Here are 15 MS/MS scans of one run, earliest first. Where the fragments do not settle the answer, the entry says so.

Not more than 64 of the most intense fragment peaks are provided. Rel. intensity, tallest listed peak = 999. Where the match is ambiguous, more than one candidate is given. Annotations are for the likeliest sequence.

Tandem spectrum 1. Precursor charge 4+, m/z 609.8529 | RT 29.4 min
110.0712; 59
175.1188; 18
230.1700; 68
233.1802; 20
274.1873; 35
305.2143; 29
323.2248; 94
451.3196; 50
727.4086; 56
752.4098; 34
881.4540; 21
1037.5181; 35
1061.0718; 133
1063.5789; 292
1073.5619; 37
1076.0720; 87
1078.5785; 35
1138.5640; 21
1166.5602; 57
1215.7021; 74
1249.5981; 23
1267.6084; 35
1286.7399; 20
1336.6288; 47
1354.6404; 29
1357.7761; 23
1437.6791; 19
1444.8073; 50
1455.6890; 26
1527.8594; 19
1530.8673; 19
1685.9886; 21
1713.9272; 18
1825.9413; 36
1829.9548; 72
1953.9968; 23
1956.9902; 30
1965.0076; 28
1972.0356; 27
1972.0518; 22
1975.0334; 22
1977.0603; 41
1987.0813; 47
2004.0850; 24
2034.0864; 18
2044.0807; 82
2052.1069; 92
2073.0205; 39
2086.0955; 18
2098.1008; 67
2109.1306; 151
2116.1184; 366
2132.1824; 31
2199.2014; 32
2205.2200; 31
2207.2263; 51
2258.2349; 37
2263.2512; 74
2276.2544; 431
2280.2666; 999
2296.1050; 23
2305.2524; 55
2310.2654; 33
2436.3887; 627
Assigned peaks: no ion series assigned
Call: not identified

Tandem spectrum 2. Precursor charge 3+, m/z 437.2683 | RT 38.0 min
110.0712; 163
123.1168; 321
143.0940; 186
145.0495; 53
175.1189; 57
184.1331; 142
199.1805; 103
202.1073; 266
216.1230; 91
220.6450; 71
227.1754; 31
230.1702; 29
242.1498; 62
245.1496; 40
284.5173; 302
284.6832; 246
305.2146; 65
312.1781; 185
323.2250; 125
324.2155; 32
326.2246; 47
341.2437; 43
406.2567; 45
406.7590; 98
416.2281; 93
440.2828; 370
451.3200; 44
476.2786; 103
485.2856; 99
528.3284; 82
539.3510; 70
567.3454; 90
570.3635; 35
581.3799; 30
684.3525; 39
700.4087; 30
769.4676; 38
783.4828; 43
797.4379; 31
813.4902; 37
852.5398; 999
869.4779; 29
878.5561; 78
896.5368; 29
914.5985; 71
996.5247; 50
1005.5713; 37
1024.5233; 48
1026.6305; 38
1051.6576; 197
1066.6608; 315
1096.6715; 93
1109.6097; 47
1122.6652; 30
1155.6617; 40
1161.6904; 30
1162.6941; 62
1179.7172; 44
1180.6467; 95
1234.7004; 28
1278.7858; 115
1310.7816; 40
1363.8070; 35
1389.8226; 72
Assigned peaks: no ion series assigned
Call: no confident match

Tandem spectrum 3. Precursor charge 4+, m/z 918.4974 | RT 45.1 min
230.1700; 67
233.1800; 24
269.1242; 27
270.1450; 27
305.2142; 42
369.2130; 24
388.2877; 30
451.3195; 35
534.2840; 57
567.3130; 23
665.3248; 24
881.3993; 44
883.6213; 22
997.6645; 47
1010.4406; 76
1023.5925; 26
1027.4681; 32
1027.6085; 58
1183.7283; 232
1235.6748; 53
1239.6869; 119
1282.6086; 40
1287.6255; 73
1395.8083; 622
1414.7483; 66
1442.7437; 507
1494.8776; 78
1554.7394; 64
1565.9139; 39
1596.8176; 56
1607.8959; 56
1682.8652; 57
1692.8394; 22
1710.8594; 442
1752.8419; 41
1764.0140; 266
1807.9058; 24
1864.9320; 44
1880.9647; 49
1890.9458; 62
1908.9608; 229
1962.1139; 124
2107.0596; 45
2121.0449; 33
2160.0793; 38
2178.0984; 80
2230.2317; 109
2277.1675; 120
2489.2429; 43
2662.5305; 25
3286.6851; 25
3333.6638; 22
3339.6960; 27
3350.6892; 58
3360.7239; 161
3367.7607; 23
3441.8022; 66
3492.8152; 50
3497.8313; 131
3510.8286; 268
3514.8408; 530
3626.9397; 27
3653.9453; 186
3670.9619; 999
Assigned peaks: no ion series assigned
Call: no reliable match

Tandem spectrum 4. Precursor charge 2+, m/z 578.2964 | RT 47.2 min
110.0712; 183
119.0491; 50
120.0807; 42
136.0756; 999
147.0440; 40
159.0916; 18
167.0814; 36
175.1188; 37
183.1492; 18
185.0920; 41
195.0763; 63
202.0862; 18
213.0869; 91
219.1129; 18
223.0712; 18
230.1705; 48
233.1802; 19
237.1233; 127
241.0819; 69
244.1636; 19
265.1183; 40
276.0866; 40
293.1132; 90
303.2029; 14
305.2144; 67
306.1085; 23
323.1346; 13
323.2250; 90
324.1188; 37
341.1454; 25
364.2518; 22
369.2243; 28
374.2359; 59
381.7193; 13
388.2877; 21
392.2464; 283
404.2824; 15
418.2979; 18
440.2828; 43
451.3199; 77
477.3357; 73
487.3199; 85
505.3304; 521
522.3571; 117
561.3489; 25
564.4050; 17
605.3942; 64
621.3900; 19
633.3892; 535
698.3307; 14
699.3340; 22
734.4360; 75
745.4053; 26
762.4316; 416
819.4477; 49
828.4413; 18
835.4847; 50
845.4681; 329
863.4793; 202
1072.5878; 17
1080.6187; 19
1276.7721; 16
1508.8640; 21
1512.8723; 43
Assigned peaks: no ion series assigned
Call: unassigned

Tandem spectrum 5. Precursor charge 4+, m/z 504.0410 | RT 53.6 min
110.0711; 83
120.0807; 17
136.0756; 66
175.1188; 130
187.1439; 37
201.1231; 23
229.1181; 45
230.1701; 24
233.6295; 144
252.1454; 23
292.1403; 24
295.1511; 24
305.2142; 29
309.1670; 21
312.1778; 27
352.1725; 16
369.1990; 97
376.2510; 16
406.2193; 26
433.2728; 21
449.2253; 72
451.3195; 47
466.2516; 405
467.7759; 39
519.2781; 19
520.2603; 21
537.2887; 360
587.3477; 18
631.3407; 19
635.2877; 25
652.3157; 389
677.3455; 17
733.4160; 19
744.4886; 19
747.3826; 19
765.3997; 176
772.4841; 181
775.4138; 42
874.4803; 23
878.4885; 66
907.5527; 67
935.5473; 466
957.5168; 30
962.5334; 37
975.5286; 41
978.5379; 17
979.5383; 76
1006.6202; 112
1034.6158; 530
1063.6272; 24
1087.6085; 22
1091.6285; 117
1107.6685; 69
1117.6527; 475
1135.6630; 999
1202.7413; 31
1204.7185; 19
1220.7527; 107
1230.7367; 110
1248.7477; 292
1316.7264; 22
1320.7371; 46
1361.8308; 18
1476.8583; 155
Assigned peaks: no ion series assigned
Call: no reliable match

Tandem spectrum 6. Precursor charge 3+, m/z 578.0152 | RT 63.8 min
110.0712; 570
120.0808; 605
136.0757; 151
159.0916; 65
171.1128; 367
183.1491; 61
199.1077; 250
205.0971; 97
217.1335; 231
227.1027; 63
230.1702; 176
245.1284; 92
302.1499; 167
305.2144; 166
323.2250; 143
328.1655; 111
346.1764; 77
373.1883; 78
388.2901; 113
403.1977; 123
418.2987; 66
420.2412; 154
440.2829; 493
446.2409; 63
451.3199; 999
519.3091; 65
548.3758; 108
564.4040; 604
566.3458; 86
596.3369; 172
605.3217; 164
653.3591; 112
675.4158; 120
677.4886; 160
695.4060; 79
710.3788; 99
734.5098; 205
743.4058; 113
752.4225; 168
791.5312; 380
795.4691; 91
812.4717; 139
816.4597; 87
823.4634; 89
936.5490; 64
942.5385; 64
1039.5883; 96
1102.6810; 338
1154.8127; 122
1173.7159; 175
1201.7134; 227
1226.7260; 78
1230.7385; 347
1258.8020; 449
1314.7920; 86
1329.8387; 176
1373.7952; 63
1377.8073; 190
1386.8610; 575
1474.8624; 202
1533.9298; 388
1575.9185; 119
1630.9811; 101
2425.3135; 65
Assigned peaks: no ion series assigned
Call: no peptide assigned

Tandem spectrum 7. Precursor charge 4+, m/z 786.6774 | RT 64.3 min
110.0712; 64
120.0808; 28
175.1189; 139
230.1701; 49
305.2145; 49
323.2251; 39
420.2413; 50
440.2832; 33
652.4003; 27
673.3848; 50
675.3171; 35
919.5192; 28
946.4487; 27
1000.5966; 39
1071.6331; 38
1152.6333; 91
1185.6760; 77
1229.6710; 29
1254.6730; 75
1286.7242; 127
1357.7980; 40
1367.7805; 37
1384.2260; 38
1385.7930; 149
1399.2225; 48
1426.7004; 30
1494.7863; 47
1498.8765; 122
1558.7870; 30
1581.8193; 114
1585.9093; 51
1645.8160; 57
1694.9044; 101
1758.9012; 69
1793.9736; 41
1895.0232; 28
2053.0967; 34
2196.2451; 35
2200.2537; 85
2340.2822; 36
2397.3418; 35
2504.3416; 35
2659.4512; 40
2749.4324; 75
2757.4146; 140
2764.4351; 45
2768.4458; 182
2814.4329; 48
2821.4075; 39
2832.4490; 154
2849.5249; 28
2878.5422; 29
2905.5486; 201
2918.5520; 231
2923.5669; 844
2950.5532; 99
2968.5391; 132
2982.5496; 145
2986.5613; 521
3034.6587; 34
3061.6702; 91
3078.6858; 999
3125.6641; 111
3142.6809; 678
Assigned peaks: no ion series assigned
Call: not identified

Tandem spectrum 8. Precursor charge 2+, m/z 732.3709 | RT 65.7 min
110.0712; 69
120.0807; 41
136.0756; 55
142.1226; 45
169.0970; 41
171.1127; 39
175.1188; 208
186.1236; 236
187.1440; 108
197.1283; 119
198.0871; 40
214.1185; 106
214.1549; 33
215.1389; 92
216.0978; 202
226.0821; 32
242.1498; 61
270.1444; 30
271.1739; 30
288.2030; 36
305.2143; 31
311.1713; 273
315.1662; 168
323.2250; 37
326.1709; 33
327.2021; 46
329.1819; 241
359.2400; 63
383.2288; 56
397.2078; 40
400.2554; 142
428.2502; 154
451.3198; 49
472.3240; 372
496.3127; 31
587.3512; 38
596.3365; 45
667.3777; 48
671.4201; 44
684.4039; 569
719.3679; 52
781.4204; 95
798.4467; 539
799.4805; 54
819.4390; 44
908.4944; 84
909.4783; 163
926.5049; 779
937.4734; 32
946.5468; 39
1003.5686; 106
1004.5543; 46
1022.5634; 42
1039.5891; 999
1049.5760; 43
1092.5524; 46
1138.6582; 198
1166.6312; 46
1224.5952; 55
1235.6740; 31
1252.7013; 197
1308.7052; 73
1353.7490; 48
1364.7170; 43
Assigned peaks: no ion series assigned
Call: no peptide assigned

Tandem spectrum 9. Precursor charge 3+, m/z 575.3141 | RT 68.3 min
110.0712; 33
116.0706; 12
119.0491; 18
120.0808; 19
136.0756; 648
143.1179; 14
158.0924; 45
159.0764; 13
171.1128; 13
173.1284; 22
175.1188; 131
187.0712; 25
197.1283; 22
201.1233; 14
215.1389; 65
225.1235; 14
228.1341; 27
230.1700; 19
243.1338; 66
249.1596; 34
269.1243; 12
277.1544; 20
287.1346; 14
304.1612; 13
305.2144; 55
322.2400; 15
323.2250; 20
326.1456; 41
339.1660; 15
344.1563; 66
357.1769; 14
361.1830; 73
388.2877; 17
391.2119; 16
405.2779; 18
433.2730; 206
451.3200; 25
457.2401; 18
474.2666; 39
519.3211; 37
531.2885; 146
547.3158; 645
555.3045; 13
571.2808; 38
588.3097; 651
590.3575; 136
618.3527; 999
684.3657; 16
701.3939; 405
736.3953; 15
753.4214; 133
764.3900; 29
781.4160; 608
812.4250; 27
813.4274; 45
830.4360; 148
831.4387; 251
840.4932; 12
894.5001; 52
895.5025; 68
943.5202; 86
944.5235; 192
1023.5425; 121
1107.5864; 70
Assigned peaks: no ion series assigned
Call: not identified

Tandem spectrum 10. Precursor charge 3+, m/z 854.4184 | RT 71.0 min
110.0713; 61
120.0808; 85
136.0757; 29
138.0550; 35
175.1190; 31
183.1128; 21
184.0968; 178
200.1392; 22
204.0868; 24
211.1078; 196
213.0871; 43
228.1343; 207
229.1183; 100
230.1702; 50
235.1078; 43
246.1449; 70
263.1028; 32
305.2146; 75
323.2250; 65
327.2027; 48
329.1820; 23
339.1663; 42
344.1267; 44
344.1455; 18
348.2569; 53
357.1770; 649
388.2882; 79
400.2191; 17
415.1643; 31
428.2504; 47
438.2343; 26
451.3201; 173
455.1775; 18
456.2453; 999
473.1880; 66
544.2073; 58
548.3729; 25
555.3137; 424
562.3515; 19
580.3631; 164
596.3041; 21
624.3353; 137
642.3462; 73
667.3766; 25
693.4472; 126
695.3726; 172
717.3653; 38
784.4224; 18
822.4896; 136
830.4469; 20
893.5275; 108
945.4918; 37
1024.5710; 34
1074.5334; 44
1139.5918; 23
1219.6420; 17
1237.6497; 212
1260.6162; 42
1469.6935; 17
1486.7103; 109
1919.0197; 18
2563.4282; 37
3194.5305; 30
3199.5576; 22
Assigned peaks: no ion series assigned
Call: none found

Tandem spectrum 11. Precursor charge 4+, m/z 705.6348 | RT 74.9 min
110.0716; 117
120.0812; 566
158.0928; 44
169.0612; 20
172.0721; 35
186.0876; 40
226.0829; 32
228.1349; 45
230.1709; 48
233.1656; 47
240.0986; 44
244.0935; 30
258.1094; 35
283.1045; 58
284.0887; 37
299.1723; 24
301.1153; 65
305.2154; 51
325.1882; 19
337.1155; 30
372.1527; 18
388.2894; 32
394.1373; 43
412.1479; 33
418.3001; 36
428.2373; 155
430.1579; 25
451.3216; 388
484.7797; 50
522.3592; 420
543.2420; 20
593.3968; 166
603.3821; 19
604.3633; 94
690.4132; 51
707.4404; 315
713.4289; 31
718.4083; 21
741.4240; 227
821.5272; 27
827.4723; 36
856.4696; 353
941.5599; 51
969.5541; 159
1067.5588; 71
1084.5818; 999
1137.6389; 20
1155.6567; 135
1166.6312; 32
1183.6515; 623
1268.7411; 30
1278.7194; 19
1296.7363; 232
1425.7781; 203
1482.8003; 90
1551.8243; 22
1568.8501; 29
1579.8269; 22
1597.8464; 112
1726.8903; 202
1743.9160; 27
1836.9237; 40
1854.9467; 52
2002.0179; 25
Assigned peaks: no ion series assigned
Call: no confident match

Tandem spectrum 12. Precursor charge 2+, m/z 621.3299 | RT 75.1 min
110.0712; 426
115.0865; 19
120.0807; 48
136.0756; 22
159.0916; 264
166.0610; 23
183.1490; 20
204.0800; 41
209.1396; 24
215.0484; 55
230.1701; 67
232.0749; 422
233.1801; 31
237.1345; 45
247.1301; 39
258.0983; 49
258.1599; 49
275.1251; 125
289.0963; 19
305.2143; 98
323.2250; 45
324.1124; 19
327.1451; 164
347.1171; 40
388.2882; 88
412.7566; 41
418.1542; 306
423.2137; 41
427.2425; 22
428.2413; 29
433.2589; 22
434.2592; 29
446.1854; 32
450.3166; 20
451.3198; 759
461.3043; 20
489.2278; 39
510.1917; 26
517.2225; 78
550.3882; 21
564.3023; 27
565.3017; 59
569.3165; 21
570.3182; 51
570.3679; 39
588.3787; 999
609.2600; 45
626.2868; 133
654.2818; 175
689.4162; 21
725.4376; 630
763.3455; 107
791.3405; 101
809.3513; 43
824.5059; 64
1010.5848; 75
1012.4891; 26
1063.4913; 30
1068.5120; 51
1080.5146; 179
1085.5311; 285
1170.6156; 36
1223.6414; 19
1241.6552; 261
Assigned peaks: no ion series assigned
Call: no peptide assigned

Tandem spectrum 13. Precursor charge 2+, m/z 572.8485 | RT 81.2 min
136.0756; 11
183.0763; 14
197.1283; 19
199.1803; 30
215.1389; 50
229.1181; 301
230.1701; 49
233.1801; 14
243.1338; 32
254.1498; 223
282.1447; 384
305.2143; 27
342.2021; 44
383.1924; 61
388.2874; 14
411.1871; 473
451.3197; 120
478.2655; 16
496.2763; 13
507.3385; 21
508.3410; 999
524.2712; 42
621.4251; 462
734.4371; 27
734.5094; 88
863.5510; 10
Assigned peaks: 451.3197 -> y1 +K[+304.2071]; 243.1338 -> b2 +[+42.0106]-SL; 496.2763 -> b5 +GPV; 282.1447 -> b3-18; 478.2655 -> b5-18; 215.1389 -> a2; 305.2143 -> intact tag
Call: [+42.0106]-SLGPVTPK[+304.2071], tentative, 55%

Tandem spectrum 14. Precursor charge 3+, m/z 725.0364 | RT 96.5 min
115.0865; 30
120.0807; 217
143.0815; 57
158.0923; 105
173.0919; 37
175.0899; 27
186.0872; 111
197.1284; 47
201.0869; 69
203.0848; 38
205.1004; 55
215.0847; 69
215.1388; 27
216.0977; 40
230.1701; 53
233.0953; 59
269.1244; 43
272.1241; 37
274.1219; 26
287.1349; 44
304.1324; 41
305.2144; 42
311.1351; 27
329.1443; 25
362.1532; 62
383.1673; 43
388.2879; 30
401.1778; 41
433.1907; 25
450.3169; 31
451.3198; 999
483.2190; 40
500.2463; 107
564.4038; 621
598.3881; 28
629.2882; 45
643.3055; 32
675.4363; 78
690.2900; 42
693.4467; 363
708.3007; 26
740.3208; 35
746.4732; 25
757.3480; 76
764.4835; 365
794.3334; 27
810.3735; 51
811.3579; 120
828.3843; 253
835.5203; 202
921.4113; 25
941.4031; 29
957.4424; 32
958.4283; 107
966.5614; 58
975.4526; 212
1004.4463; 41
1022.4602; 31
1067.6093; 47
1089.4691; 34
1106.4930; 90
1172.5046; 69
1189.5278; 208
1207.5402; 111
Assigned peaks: no ion series assigned
Call: no reliable match

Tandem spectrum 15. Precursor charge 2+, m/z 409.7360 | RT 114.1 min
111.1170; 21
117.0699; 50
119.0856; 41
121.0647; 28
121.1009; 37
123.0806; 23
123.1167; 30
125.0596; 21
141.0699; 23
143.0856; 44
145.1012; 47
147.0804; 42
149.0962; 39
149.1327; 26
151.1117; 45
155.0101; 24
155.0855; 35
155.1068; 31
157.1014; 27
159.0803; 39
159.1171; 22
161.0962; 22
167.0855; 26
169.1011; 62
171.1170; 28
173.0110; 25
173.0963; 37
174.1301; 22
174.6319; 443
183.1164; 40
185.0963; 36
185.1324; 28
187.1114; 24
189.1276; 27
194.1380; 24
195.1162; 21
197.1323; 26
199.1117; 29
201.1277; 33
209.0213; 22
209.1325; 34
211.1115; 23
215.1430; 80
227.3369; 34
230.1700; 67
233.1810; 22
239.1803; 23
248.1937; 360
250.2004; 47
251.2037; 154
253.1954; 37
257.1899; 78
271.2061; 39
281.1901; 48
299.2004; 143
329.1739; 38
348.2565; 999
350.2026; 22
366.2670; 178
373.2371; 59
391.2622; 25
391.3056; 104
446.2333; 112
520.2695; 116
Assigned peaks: no ion series assigned
Call: no peptide assigned

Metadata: The sample was obtained from Rattus norvegicus. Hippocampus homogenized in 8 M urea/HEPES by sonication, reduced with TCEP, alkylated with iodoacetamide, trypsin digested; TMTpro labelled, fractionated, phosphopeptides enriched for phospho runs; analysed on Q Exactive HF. The sample: material: hippocampus; time: young adult (8 weeks old at start); tmt mix: ethanol gavage and water gavage rats; fraction: 22. Digest: trypsin. Measurements were performed with Q Exactive HF as the instrument.